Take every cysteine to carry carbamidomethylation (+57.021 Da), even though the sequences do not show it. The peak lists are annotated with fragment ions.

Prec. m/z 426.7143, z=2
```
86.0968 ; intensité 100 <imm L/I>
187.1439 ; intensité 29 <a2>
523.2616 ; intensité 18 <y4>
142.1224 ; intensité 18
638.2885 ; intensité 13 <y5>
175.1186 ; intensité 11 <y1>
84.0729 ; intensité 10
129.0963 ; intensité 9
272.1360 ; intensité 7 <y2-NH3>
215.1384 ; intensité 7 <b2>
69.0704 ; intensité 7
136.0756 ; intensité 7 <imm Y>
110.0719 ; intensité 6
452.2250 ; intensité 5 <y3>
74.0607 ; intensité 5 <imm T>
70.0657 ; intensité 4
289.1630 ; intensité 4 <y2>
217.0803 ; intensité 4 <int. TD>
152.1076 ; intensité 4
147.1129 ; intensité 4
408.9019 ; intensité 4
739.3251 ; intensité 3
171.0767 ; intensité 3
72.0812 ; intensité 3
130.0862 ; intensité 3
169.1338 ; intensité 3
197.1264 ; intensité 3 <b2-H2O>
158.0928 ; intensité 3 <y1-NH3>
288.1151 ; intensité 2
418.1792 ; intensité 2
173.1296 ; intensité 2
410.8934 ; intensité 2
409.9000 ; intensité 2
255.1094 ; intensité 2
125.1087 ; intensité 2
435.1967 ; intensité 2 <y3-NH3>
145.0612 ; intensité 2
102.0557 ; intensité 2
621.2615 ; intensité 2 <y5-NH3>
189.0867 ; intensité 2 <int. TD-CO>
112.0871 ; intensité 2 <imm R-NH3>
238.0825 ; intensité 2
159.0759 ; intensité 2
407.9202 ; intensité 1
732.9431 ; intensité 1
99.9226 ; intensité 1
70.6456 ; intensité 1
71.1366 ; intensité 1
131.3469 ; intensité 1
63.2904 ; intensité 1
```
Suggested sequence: ITDAYNR (99%)
Calculated mass: 851.4137 Da
Precursor mass error: +0.4 ppm
Explained intensity: 67%
Bond coverage: 5 of 6
From protein: 6-phosphogluconate dehydrogenase, decarboxylating (gnd, A0A0H2ZLA5)
Order not fixed by the main ion series: I1-T2

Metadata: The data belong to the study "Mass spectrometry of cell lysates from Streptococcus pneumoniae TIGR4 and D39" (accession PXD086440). The study covers Streptococcus pneumoniae TIGR4 and Streptococcus pneumoniae D39. Experimental condition: strain: TIGR4; genotype: wild type; material: cell lysate; extract: size-exclusion fractions 4-5, >10 kDa, SDS-PAGE band. Enzymatic digestion was performed using trypsin. Acquisition instrument: Q Exactive HF.